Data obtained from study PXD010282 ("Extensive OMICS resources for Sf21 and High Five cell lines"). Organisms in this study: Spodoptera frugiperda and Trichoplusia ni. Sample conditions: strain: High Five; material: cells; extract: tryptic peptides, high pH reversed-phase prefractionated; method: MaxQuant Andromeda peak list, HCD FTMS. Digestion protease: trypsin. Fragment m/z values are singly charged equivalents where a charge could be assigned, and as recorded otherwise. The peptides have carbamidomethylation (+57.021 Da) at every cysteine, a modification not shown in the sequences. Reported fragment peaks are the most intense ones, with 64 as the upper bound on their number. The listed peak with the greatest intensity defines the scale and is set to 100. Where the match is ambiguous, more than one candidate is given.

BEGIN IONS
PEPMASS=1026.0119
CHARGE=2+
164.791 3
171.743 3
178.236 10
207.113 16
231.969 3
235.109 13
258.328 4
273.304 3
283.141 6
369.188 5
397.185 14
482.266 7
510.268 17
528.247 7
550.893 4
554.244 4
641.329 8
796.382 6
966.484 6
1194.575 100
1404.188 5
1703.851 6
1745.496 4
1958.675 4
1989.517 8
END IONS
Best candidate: SFIPANNIPMGLEIYEDK
How sure: 0.90
Competing matches: none found
Modifications: none; Chemical formula: C93H143N21O29S; Monoisotopic mass: 2050.0081 Da; Precursor error: +0.5 ppm; Intensity explained: 73%; Bonds covered: 6 of 17; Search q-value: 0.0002; Taxon: Trichoplusia ni; Observed mass: 2050.009 Da; Order taken from the database: S1-F2, P4-I8, P9-M10, G11-L12, E13-I14, Y15-K18
Fragment assignments:
207.11  a2
235.11  b2
283.14  int. PAN
397.19  int. PANN
510.27  int. PANNI
528.25  int. PMGLE
554.24  y4
796.38  y6
966.48  y8
1194.58  y10
1703.85  y15